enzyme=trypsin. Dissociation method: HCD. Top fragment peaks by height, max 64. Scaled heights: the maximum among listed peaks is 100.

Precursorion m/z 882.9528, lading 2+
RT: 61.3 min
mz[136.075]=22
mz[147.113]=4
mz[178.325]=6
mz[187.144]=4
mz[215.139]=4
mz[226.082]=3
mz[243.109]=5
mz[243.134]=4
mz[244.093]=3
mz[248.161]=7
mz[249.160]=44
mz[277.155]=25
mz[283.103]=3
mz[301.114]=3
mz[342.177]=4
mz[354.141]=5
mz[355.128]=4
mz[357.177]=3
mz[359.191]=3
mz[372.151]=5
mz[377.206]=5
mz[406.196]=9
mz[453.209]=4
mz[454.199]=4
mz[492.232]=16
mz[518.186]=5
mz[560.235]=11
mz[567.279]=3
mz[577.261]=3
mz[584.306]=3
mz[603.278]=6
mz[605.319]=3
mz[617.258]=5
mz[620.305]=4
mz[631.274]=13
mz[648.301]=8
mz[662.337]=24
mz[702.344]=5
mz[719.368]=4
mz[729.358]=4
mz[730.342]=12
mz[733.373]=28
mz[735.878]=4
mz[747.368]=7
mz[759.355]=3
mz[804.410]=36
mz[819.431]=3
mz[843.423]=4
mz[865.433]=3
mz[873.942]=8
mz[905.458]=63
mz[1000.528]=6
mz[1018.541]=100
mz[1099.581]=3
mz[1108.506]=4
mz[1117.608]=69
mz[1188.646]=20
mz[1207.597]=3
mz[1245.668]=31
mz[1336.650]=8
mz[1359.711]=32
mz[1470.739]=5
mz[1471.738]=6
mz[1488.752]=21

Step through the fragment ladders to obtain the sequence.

The precursor ion (m/z 882.9528, charge 2+) has a neutral mass of 1763.891 Da.

In the y series, reading runs from the C-terminus and begins at water plus a proton (19.018):
y1 147.113: +128.095 = K
y2 248.161: +101.048 = T
y3 377.206: +129.045 = E
y4 492.232: +115.026 = D
y5 605.319: +113.087 = L/I
y6 662.337: +57.018 = G
y7 733.373: +71.036 = A
y8 804.410: +71.037 = A
y9 905.458: +101.048 = T
y10 1018.541: +113.083 = L/I
y11 1117.608: +99.067 = V
y12 1188.646: +71.038 = A
y13 1245.668: +57.022 = G
y14 1359.711: +114.043 = N
y15 1488.752: +129.041 = E
From the last y ion to the whole peptide (MH+): 276.15 = possibly L/I + Y

b ions, from the N-terminus, starting at a proton (1.007):
b2 277.155: +276.148 = possibly L/I + Y
b3 406.196: +129.041 = E
b5 577.261: +171.065 = possibly G + N
b6 648.301: +71.040 = A
b7 747.368: +99.067 = V

The steps fix (276.148 Da)ENGAVLTAAGLDETK, where a mass stands for residues that they leave open. Read L as L or I.

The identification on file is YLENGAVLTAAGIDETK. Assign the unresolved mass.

YL weighs 276.147, for the gap of 276.148.
Total: 1763.894 Da calculated, 1763.891 Da from the precursor.

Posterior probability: 0.99
Ion assignments: 136.075 [imm Y]; 147.113 [y1]; 187.144 [internal-LT-28]; 215.139 [internal-LT]; 226.082 [internal-EN-18]; 243.109 [internal-NGA]; 243.134 [internal-LE]; 244.093 [internal-EN]; 248.161 [y2]; 249.160 [a2]; 277.155 [b2]; 283.103 [internal-ENG-18]; 301.114 [internal-ENG]; 342.177 [internal-NGAV]; 357.177 [internal-LEN]; 359.191 [y3-18]; 372.151 [internal-ENGA]; 377.206 [y3]; 406.196 [b3]; 492.232 [y4]; 560.235 [b5-17]; 577.261 [b5]; 605.319 [y5]; 620.305 [a6]; 631.274 [b6-17]; 648.301 [b6]; 662.337 [y6]; 719.368 [a7]; 729.358 [b7-18]; 730.342 [b7-17]; 733.373 [y7]; 735.878 [y15-18^2]; 747.368 [b7]; 804.410 [y8]; 843.423 [b8-17]; 873.942 [parent-18^2]; 905.458 [y9]; 1000.528 [y10-18]; 1018.541 [y10]; 1117.608 [y11]; 1188.646 [y12]; 1245.668 [y13]; 1359.711 [y14]; 1470.739 [y15-18]; 1471.738 [y15-17]; 1488.752 [y15]